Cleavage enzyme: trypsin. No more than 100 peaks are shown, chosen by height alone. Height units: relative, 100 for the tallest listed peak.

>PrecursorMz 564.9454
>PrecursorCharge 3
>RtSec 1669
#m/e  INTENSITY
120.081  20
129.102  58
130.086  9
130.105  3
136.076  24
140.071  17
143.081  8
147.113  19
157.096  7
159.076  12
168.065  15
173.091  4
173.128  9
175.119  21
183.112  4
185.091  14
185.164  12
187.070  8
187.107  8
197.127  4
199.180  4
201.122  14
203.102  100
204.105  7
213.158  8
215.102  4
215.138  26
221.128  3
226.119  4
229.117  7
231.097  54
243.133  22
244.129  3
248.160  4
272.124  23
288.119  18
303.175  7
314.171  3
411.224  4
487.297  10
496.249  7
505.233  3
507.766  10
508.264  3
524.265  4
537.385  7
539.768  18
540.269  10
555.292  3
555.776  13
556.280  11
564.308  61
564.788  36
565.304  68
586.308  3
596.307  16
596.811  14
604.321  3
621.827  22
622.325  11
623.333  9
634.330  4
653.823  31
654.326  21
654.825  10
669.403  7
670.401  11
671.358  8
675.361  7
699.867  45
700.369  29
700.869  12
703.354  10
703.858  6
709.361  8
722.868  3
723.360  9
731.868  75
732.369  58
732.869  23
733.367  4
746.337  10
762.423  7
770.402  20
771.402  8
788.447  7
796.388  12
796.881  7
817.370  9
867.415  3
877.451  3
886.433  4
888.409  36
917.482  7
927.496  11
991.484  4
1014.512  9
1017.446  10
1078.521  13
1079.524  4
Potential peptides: {"TEGVDLSNDKM(ox)ALQR": "high, 99%"}
Modified residues: oxidation on M11
Chemical formula: C68H117N21O27S
Calculated mass: 1691.8148 Da
Error: -0.3 ppm
Explained intensity: 52%
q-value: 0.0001
Precursor neutral mass: 1691.814 Da
Residues the ladder does not order: A12-L13
Labelled peaks: y(1) = 175.12, a(2) = 203.10, a(2) iso1 = 204.11, b(2) = 231.10, GVD internal = 272.12, b(3) = 288.12, y(2) = 303.18, y(4) = 487.30, y(8)++ = 496.25, y(9)-CH4SO++ = 507.77, y(9)-CH4SO++ iso1 = 508.26, y(9)++ = 539.77, y(9)++ iso1 = 540.27, y(10)-CH4SO++ = 564.31, y(10)++ = 596.31, y(10)++ iso1 = 596.81, y(5) = 634.33, y(11)++ = 653.82, y(11)++ iso1 = 654.33, y(11)++ iso2 = 654.83, y(12)-CH4SO++ = 671.36, y(13)-CH4SO++ = 699.87, y(13)-CH4SO++ iso1 = 700.37, y(13)-CH4SO++ iso2 = 700.87, y(12)++ = 703.35, y(12)++ iso1 = 703.86, y(13)-H2O++ = 722.87, y(13)-NH3++ = 723.36, y(13)++ = 731.87, y(13)++ iso1 = 732.37, y(13)++ iso2 = 732.87, y(13)++ iso3 = 733.37, y(6) = 762.42, y(14)++ = 796.39, y(7) = 877.45, y(8)-CH4SO = 927.50, y(8) = 991.48, y(9) = 1078.52, y(9) iso1 = 1079.52